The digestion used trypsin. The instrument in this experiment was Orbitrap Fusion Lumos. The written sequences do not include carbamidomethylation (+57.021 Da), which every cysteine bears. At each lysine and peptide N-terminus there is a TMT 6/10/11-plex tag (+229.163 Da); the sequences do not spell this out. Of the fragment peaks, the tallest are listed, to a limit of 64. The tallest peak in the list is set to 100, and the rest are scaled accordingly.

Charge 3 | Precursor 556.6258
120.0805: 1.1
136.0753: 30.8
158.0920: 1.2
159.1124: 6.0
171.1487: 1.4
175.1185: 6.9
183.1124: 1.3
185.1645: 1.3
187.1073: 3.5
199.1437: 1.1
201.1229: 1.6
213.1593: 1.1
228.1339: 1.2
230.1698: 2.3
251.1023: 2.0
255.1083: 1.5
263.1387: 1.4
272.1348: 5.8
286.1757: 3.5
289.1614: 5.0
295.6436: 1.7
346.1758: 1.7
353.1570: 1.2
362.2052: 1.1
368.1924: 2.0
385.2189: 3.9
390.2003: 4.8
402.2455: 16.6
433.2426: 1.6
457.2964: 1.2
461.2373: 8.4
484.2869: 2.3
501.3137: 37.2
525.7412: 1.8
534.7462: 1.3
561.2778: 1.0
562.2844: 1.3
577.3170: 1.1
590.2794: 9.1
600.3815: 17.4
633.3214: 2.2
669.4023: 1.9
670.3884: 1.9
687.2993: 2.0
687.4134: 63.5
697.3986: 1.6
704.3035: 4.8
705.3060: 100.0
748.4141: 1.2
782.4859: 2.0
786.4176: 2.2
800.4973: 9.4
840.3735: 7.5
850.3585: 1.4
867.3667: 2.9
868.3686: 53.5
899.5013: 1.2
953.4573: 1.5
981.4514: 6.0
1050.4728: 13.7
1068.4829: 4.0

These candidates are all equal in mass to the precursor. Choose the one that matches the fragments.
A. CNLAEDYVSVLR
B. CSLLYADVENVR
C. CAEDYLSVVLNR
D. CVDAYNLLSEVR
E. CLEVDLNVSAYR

C - CAEDYLSVVLNR. Tally of matched b and y ions: 2 for A, 2 for B, 14 for C, 2 for D and 2 for E.

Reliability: 99%
Fragment ions: y1 (175.1185); y2 (289.1614); y3 (402.2455); y4 (501.3137); y5 (600.3815); y6 (687.4134); y7 (800.4973); b1 (390.2003); b2 (461.2373); b3 (590.2794); b4 (705.3060); b5 (868.3686); b6 (981.4514); b7 (1068.4829); y1-17 (158.0920); y2-17 (272.1348); y3-17 (385.2189); y4-17 (484.2869); y6-18 (669.4023); y6-17 (670.3884); y7-18 (782.4859); b4-18 (687.2993); b5-18 (850.3585); b7-18 (1050.4728); a1 (362.2052); a2 (433.2426); a3 (562.2844); a5 (840.3735); a6 (953.4573); SV-28 internal (159.1124); VV-28 internal (171.1487); LS-18 internal (183.1124); VL-28 internal (185.1645); SV internal (187.1073); VV internal (199.1437); LS internal (201.1229); VL internal (213.1593); LN internal (228.1339); SVV internal (286.1757); imm(Y) (136.0753); whole tag (230.1698)